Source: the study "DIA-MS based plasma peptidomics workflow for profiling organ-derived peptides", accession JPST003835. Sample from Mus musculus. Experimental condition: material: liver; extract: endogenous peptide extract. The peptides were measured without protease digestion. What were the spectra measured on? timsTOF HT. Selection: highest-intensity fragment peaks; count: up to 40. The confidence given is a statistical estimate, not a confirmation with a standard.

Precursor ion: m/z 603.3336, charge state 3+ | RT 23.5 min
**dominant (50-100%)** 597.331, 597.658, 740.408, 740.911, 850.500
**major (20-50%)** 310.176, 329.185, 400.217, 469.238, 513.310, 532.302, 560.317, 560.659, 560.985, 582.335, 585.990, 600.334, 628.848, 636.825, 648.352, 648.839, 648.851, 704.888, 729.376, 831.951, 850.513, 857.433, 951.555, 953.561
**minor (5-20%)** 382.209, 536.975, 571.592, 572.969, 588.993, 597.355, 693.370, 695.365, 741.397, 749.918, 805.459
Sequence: [+42.0106]-SAKAISEQTGKELLYK
Confidence: firm, 99%
Not ruled out: none found
Chemical formula: C80H134N20O27
Monoisotopic mass: 1806.9727 Da
Cleavages seen: 11 of 15
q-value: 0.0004
Source protein: ATP-citrate synthase (Acly, Q91V92)
Observed mass: 1806.979 Da
Residues whose order the peaks leave open: A2-K3, G10-E12, Y15-K16
Matched peaks: b14-H2O++ at 740.911, parent-H2O+++ at 597.331, y13++ at 740.408, y7 at 850.500, parent-NH3+++ at 597.658, y12++ at 704.888, y8 at 951.555, b5 at 513.310, b8 at 857.433, b12++ at 636.825, y11++ iso1 at 648.851, b6 at 600.334, y15+++ at 560.317, b7 at 729.376, y2 at 310.176, y11++ at 648.352, b3 at 329.185, b6-H2O at 582.335, b4 at 400.217, b14-NH3++ at 741.397, b14++ at 749.918, b13++ at 693.370, b4-H2O at 382.209